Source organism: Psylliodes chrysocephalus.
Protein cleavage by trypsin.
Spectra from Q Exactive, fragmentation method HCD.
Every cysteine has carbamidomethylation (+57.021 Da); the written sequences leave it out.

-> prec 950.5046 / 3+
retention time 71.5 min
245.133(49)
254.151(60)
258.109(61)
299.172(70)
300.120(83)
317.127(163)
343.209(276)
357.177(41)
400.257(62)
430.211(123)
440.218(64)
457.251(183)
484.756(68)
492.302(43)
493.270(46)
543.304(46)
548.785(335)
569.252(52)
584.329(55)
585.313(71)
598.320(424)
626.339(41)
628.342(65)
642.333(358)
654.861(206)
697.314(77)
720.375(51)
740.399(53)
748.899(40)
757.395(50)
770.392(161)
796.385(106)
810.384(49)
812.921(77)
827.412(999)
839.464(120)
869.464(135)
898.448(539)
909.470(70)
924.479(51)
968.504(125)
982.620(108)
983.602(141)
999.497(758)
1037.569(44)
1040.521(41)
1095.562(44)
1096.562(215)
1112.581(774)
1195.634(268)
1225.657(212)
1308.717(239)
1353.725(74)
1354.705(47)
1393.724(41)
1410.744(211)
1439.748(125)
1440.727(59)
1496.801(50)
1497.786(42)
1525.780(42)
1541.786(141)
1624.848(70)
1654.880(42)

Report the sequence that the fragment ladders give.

Precursor m/z 950.5046 at 3+ works out to 2848.492 Da neutral mass.

y ladder (C-terminus first), start = water + proton (19.018):
y ion 343.209: +324.191 = a stretch of undetermined residues
y ion 457.251: +114.042 = N
y ion 585.313: +128.062 = Q
y ion 642.333: +57.020 = G
y ion 770.392: +128.059 = Q
y ion 827.412: +57.020 = G
y ion 898.448: +71.036 = A
y ion 999.497: +101.049 = T
y ion 1112.581: +113.084 = L/I
y ion 1225.657: +113.076 = L/I
y ion 1353.725: +128.068 = Q
y ion 1410.744: +57.019 = G
y ion 1541.786: +131.042 = M
y ion 1654.880: +113.094 = L/I
From the final y ion to the full peptide (MH+): 1194.62 = a stretch of undetermined residues

Stepping through the b ions from the N-terminus, beginning from a proton (1.007):
b ion 400.257: +399.250 = a stretch of undetermined residues
b ion 740.399: +340.142 = a stretch of undetermined residues
b ion 839.464: +99.065 = V
b ion 968.504: +129.040 = E
b ion 1096.562: +128.058 = Q
b ion 1195.634: +99.072 = V
b ion 1308.717: +113.083 = L/I
b ion 1439.748: +131.031 = M
b ion 1624.848: +185.100 = a gap consistent with A + N, or G + K, or G + Q

What the steps support is [399.250 Da][340.142 Da]VEQVLMGQLLTAGQGQN[324.191 Da]; they leave the rest open. Mass does not tell L from I, so L stands for either.

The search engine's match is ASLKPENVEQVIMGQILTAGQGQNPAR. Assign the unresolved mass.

Gap 399.250 -> ASLK (399.248)
Gap 340.142 -> PEN (340.138)
Gap 324.191 -> PAR (324.191)
The peptide's calculated mass is 2848.487 Da.

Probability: 0.99
Explained peaks: y3 at 343.209; y4 at 457.251; y5 at 585.313; y6 at 642.333; y7 at 770.392; y8 at 827.412; y9 at 898.448; y10 at 999.497; y11 at 1112.581; y12 at 1225.657; y13 at 1353.725; y14 at 1410.744; y15 at 1541.786; y16 at 1654.880; b4 at 400.257; b7 at 740.399; b8 at 839.464; b9 at 968.504; b9^2+ at 484.756; b10 at 1096.562; b10^2+ at 548.785; b11 at 1195.634; b11^2+ at 598.320; b12 at 1308.717; b12^2+ at 654.861; b13 at 1439.748; b14^2+ at 748.899; b15 at 1624.848; b15^2+ at 812.921; b16^2+ at 869.464; y8-17 at 810.384; y11-17 at 1095.562; y14-17 at 1393.724; b3-18 at 254.151; internal-IM at 245.133; internal-EQ at 258.109; internal-GQI at 299.172; internal-MGQ at 317.127; internal-VEQ at 357.177; internal-IMGQ at 430.211; internal-PENVEQ at 697.314